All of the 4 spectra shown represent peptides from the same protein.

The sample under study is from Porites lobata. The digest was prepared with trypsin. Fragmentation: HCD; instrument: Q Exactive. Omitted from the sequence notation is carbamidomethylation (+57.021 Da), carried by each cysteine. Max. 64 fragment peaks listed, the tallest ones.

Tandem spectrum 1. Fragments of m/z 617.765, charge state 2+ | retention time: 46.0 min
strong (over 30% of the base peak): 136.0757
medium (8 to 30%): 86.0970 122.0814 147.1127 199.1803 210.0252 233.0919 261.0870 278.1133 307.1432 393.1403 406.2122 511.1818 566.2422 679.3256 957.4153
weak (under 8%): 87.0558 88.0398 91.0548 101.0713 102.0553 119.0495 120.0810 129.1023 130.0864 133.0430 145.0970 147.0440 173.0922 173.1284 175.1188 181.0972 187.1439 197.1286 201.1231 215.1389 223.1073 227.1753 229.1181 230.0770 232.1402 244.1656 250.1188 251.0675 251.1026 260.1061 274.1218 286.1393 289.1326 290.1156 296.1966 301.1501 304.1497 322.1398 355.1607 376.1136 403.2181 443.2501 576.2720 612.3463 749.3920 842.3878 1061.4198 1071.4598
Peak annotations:
mz,ion
147.1127,y1
307.1432,y2
406.2122,y3
566.2422,y4
679.3256,y5
842.3878,y6
957.4153,y7
1071.4598,y8
278.1133,b2
393.1403,b3
129.1023,y1-H2O
130.0864,y1-NH3
289.1326,y2-H2O
290.1156,y2-NH3
260.1061,b2-H2O
261.0870,b2-NH3
376.1136,b3-NH3
250.1188,a2
230.0770,internal ND
274.1218,internal LC
86.0970,imm L/I
87.0558,imm N
88.0398,imm D
133.0430,imm C(cam)
136.0757,imm Y
ID: YNDYLCVCK (prob. 99%)

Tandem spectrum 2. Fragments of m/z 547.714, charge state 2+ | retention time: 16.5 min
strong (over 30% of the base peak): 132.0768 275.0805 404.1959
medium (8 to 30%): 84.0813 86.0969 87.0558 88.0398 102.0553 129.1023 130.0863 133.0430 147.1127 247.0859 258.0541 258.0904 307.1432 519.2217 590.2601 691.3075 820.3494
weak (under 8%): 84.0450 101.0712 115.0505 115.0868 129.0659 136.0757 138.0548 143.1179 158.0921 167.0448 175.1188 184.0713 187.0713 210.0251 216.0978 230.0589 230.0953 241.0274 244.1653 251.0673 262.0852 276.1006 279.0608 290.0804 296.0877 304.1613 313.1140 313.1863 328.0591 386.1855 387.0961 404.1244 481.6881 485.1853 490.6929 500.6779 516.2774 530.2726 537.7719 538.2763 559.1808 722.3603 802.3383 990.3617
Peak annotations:
mz,ion
147.1127,y1
307.1432,y2
404.1959,y3
519.2217,y4
590.2601,y5
691.3075,y6
820.3494,y7
490.6929,y8 2+
275.0805,b2
404.1244,b3
129.1023,y1-H2O
130.0863,y1-NH3
386.1855,y3-H2O
802.3383,y7-H2O
481.6881,y8-H2O 2+
258.0541,b2-NH3
387.0961,b3-NH3
559.1808,b5-NH3
87.0558,a1
247.0859,a2
187.0713,internal AD
230.0953,internal PC-CO
258.0904,internal PC
262.0852,internal CE-CO
290.0804,internal CE
84.0450,imm E-H2O
84.0813,imm K-NH3
88.0398,imm D
102.0553,imm E
133.0430,imm C(cam)
ID: NCETADPCK (prob. 99%)

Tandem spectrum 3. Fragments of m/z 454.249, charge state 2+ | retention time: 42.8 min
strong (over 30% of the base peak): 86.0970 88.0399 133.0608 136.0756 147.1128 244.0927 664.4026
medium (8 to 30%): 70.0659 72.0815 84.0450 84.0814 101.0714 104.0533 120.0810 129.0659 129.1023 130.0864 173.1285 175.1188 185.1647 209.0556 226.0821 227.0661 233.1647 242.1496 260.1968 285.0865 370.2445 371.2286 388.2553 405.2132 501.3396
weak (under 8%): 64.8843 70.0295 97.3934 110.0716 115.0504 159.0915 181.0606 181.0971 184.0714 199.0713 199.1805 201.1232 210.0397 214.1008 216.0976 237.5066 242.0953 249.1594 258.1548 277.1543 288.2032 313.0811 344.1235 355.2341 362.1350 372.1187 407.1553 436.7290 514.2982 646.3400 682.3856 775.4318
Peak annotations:
mz,ion
147.1128,y1
260.1968,y2
388.2553,y3
501.3396,y4
664.4026,y5
244.0927,b2
407.1553,b3
129.1023,y1-H2O
130.0864,y1-NH3
370.2445,y3-H2O
371.2286,y3-NH3
775.4318,y6-NH3
226.0821,b2-H2O
227.0661,b2-NH3
88.0399,a1
216.0976,a2
242.1496,internal LQ
249.1594,internal YL-CO
277.1543,internal YL
355.2341,internal LQI
405.2132,internal QYL
84.0450,imm Q-NH3
84.0814,imm K-NH3
86.0970,imm L/I
101.0714,imm Q
136.0756,imm Y
ID: DQYLQIK (prob. 99%)

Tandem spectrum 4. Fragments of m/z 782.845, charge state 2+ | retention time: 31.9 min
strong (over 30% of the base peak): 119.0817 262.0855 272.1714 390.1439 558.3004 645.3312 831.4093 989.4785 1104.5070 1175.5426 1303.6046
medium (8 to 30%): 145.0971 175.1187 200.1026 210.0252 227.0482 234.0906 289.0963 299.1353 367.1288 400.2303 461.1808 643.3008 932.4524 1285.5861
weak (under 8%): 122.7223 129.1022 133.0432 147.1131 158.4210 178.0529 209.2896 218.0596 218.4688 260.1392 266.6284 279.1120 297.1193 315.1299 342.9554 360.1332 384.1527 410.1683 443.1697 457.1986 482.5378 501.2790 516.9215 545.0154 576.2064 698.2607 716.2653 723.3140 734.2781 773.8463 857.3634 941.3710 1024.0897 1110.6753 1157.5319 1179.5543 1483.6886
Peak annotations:
mz,ion
175.1187,y1
272.1714,y2
400.2303,y3
501.2790,y4
558.3004,y5
645.3312,y6
831.4093,y7
932.4524,y8
989.4785,y9
1104.5070,y10
1175.5426,y11
1303.6046,y12
262.0855,b2
390.1439,b3
461.1808,b4
576.2064,b5
734.2781,b7
1157.5319,y11-H2O
1285.5861,y12-H2O
643.3008,y12-H2O 2+
723.3140,y13-H2O 2+
443.1697,b4-H2O
716.2653,b7-H2O
234.0906,a2
200.1026,internal QA
289.0963,internal CQ
315.1299,internal QAD
360.1332,internal CQA
133.0432,imm C(cam)
ID: TCQADGTWSGTQPR (prob. 99%)

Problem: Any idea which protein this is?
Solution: Sushi, von Willebrand factor type A, EGF and pentraxin domain-containing protein 1 (PLOB_00031177, A0ABN8MTQ9).